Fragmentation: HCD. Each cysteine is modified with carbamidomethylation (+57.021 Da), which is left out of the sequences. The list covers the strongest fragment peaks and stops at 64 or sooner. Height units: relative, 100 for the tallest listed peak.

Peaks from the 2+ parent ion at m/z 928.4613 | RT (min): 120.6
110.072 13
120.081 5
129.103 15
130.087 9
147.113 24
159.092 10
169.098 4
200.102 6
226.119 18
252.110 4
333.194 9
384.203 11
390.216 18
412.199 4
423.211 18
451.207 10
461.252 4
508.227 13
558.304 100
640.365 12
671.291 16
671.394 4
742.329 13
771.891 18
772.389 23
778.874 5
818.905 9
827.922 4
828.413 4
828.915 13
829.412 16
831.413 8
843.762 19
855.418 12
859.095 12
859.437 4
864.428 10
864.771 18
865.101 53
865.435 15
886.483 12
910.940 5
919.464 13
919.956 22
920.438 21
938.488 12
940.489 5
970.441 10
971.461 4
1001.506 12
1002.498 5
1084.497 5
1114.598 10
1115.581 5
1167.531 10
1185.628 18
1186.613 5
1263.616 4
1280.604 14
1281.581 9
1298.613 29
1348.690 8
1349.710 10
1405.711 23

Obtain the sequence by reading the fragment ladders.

Precursor neutral mass is 1854.908 Da (m/z 928.4613, charge state 2+).

y fragments, read from the C-terminus, starting with one water and one proton (19.018):
y1 147.113: +128.095 = K
y2 333.194: +186.081 = W
y3 390.216: +57.022 = G
y4 461.252: +71.036 = A
y5 558.304: +97.052 = P
y6 671.394: +113.090 = L/I
y8 886.483: +215.089 = perhaps N + T, or Q + S (order unknown)
y9 1001.506: +115.023 = D
y10 1114.598: +113.092 = L/I
y11 1185.628: +71.030 = A
y12 1348.690: +163.062 = Y
y13 1405.711: +57.021 = G
The last y ion falls 450.20 short of MH+, which corresponds to an unassigned stretch

The b series goes from the N-terminus, and its starting value is a proton (1.007):
b2 200.102: +199.095 = perhaps A + Q (order unknown)
b4 451.207: +251.105 = perhaps H + N (order unknown)
b5 508.227: +57.020 = G
b6 671.291: +163.064 = Y
b7 742.329: +71.038 = A
b8 855.418: +113.089 = L/I
b9 970.441: +115.023 = D
b10 1084.497: +114.056 = N
b12 1298.613: +214.116 = perhaps L/I + T (order unknown)

Given the precursor mass, the b ion at 1084.497 and the y ion at 671.394 break bonds that are 101.03 apart: T

Sequence with mass gaps: [gap 199.095][gap 251.105]GYALDNTLPAGWK. Leu and Ile weigh the same, so both are written L.

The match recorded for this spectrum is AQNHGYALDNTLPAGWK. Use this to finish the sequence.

The gap of 199.095 is AQ, calculated 199.096.
The gap of 251.105 is NH, calculated 251.102.
Total: 1854.901 Da calculated, 1854.908 Da from the precursor.

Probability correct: 0.99
Assignments: 558.304 y5, 1298.613 b12, 147.113 y1, 1405.711 y13, 772.389 y14^2 M+1, 919.956 precursor-NH3^2, 390.216 y3, 771.891 y14^2, 423.211 a4, 1185.628 y11, 226.119 int(PAG), 829.412 y15^2 M+1, 671.291 b6, 129.103 y1-H2O, 1280.604 b12-H2O, 919.464 precursor-H2O^2, 828.915 y15^2, 110.072 immonium H, 742.329 b7, 508.227 b5, 886.483 y8, 855.418 b8, 1001.506 y9, 970.441 b9, 1167.531 b11-H2O, 159.092 immonium W, 451.207 b4, 1114.598 y10, 130.087 y1-NH3, 333.194 y2, 1281.581 b12-NH3, 1348.690 y12, 200.102 b2, 1084.497 b10, 252.110 int(NH), 671.394 y6, 461.252 y4, 412.199 int(PAGW), 169.098 int(PA)